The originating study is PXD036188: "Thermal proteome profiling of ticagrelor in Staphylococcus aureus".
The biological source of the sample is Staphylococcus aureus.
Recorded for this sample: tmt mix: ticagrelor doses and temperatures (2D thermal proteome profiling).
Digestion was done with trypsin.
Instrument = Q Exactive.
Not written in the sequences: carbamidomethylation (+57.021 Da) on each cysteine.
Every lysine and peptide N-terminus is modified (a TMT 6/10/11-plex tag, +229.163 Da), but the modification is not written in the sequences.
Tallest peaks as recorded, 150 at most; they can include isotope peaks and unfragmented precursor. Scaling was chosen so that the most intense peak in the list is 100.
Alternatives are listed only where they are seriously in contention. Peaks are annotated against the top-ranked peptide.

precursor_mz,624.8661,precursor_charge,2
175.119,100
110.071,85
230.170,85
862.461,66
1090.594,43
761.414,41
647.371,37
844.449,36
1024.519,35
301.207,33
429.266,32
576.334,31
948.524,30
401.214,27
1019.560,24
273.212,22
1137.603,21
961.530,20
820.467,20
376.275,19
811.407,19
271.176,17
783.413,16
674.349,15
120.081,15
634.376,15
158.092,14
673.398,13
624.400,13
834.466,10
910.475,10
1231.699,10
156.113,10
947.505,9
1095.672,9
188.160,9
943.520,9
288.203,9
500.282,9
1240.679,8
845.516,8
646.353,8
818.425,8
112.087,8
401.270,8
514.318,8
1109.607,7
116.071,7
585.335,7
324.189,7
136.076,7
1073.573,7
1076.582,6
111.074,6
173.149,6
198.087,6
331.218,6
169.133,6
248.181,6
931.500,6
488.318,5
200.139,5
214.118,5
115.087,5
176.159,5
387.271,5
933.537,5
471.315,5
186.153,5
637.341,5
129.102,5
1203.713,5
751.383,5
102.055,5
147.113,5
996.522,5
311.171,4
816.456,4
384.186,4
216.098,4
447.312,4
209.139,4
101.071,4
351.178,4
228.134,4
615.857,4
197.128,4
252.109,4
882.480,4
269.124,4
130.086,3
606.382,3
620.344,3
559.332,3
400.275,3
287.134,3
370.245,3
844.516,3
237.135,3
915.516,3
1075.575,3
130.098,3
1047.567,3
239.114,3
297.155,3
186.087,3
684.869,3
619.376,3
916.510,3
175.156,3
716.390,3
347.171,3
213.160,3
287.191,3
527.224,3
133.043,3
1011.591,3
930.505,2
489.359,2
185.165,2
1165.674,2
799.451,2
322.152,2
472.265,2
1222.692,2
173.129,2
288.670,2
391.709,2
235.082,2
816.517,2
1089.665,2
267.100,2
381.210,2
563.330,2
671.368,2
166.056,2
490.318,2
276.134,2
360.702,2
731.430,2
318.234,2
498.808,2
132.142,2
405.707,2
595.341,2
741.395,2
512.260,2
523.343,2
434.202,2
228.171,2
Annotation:
| m/z | ion |
|---|---|
| 175.119 | y1 |
| 288.203 | y2 |
| 387.271 | y3 |
| 488.318 | y4 |
| 673.398 | y6 |
| 820.467 | y7 |
| 948.524 | y8 |
| 301.207 | b1 |
| 429.266 | b2 |
| 576.334 | b3 |
| 647.371 | b4 |
| 761.414 | b5 |
| 862.461 | b6 |
| 961.530 | b7 |
| 158.092 | y1-NH3 |
| 271.176 | y2-NH3 |
| 370.245 | y3-NH3 |
| 585.335 | y5-NH3 |
| 931.500 | y8-NH3 |
| 844.449 | b6-H2O |
| 943.520 | b7-H2O |
| 273.212 | a1 |
| 401.270 | a2 |
| 619.376 | a4 |
| 834.466 | a6 |
| 933.537 | a7 |
| 615.857 | parent-H2O^2+ |
| 185.165 | internal VL-CO |
| 186.087 | internal AN |
| 198.087 | internal NT-H2O |
| 213.160 | internal VL |
| 216.098 | internal NT |
| 269.124 | internal ANT-H2O |
| 276.134 | internal QF |
| 287.134 | internal ANT |
| 347.171 | internal QFA |
| 434.202 | internal FANT |
| 101.071 | imm. Q |
| 112.087 | imm. R-NH3 |
| 120.081 | imm. F |
| 230.170 | whole tag |
Proposed peptides: {"AQFANTVLR": 0.99}
Monoisotopic mass: 1247.7189 Da
Share of listed intensity explained: 50%
Bond coverage: 8 of 8
Order taken from the database: none